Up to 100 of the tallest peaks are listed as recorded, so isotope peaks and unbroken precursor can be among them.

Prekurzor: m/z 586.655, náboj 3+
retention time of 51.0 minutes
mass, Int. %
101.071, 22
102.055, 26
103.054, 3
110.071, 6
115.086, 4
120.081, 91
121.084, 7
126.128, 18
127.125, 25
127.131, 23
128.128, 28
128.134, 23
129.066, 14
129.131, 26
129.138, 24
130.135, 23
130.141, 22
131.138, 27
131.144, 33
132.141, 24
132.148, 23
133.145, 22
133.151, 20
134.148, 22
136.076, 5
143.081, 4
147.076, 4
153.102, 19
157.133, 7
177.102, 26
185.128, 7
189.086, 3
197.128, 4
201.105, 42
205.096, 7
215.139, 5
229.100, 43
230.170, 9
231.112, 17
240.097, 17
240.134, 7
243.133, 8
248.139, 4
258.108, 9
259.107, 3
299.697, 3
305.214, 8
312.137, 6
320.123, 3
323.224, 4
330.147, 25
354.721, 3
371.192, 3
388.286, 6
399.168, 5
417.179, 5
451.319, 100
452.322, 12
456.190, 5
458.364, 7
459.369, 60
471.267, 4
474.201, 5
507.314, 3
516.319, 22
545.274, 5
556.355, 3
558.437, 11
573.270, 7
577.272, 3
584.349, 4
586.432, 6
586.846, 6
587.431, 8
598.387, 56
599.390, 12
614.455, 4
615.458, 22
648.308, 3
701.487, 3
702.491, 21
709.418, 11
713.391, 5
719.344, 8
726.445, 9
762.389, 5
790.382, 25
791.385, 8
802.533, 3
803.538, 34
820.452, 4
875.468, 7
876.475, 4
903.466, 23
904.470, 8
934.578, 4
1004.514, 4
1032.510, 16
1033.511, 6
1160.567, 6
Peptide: GFDTRAAALEQFK[+304.2071]
ID confidence: 0.99
Close rivals: n/a
Chemical formula: C73[13C]7H125N19[15N]2O23
Theoretical neutral mass: 1756.9433 Da
Intensity explained: 62%
Cleavages seen: 10 of 12
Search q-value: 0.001
Protein: NAD(P) transhydrogenase, mitochondrial (NNT, Q13423)
Location: 255-267
Species: Homo sapiens
Precursor neutral mass: 1756.943 Da
Stretches of unproven order: G1-F2, T4-R5
Peaks accounted for: 451.319 (y1), 120.081 (Imm-F), 598.387 (y2), 131.144 (tag reporter), 128.128 (tag reporter), 131.138 (tag reporter), 177.102 (a2), 102.055 (Imm-E), 129.131 (tag reporter), 790.382 (b8), 127.125 (tag reporter), 132.141 (tag reporter), 129.138 (tag reporter), 130.135 (tag reporter), 903.466 (b9), 132.148 (tag reporter), 127.131 (tag reporter), 128.134 (tag reporter), 134.148 (tag reporter), 101.071 (Imm-Q), 130.141 (tag reporter), 133.145 (tag reporter), 133.151 (tag reporter), 126.128 (tag reporter), 1032.510 (b10), 599.390 (y2 isotope), 452.322 (y1 isotope), 709.418 (y3-NH3), 726.445 (y3), 305.214 (cleaved tag), 904.470 (b9 isotope), 791.385 (b8 isotope), 719.344 (b7), 121.084 (Imm-F isotope), 875.468 (a9), 205.096 (b2), 1033.511 (b10 isotope), 1160.567 (b11), 762.389 (a8), 1004.514 (a10), 876.475 (a9 isotope), 320.123 (b3), 648.308 (b6), 577.272 (b5), 299.697 (y2^2), 371.192 (LEQ internal)

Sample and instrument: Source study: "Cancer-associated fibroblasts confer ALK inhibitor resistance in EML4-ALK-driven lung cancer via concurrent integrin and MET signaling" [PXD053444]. Sample species: Homo sapiens. Sample details: run type: fraction series; extract: whole proteome (no phospho-enrichment); tmt channels: vehicle (DMSO) or ALK inhibitor (AL1), monoculture or coculture with fibroblasts, 4 replicates each; fraction: 11. Protein cleavage by trypsin. The instrument in this experiment was Q Exactive; ions were fragmented by HCD.